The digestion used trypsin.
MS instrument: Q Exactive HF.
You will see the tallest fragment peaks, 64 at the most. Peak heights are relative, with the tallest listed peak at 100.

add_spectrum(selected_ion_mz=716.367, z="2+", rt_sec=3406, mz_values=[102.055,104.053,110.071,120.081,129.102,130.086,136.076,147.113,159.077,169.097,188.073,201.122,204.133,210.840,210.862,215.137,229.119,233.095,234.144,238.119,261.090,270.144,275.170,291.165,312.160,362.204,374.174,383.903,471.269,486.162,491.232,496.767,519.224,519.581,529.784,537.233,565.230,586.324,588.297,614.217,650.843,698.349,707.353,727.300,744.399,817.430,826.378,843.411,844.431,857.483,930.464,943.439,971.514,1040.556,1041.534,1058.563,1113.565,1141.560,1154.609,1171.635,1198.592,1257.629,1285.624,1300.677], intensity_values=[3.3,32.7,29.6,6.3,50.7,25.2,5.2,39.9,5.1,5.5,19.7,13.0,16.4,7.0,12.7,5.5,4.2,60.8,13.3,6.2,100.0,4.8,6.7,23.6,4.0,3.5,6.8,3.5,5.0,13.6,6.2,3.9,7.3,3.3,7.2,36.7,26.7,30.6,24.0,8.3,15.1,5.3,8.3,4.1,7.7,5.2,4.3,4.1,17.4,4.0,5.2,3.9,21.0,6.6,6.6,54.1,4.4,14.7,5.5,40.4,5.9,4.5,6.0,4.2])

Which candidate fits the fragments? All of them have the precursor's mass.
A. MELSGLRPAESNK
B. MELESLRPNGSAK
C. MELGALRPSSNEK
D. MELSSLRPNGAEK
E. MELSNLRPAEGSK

Option E, MELSNLRPAEGSK. Matching b and y ions: 11 for A, 11 for B, 11 for C, 12 for D and 19 for E.

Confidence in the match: 0.99
Assigned peaks:
imm E	102.055
imm M	104.053
y1-H2O	129.102
y1-NH3	130.086
y1	147.113
int(PA)	169.097
int(LS)	201.122
a2	233.095
y2	234.144
b2	261.090
y3	291.165
b3	374.174
int(SNLR)	471.269
y10 2+	529.784
y11 2+	586.324
y6	588.297
y12 2+	650.843
prec-H2O 2+	707.353
y7	744.399
b7	844.431
y8	857.483
y9	971.514
y10-H2O	1040.556
y10-NH3	1041.534
y10	1058.563
a10	1113.565
b10	1141.560
y11-NH3	1154.609
y11	1171.635
b11	1198.592
a12	1257.629
b12	1285.624
y12	1300.677